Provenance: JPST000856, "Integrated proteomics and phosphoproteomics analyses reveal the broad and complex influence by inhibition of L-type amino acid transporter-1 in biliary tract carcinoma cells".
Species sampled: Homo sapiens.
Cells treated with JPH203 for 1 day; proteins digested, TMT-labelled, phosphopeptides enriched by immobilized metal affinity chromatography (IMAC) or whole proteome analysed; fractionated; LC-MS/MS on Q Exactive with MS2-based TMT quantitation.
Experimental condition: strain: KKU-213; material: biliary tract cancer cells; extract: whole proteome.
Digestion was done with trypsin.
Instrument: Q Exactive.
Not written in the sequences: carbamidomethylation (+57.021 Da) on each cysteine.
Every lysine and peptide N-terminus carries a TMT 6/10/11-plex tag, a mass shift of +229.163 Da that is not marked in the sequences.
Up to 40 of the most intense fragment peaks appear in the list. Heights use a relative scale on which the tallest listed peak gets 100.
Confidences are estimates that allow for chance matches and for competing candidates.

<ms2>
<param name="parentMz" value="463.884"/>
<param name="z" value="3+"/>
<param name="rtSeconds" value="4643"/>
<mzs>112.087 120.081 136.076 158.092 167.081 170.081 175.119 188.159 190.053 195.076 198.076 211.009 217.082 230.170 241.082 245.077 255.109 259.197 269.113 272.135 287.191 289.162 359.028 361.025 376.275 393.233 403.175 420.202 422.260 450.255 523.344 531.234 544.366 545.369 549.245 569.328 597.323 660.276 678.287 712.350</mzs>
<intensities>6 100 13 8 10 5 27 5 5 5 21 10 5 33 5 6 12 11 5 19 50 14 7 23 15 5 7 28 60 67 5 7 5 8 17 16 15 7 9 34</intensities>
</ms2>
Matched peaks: y1 175.12; y2 289.16; y3 420.20; y4 549.25; y5 678.29; b1 287.19; b2 450.26; b3 597.32; b4 712.35; y1-NH3 158.09; y2-NH3 272.14; y3-NH3 403.18; y4-H2O 531.23; y5-H2O 660.28; a1 259.20; a2 422.26; a3 569.33; int DE-CO 217.08; int DE 245.08; imm. R-NH3 112.09; imm. F 120.08; imm. Y 136.08; tag ion 230.17
Top hit: GYFDEEMNR 99%
PTMs: only the fixed ones
Monoisotopic mass: 1388.6234 Da
Intensity explained: 79%
Bonds covered: 8 of 8
Measured neutral mass: 1388.630 Da
Order not fixed by the main ion series: none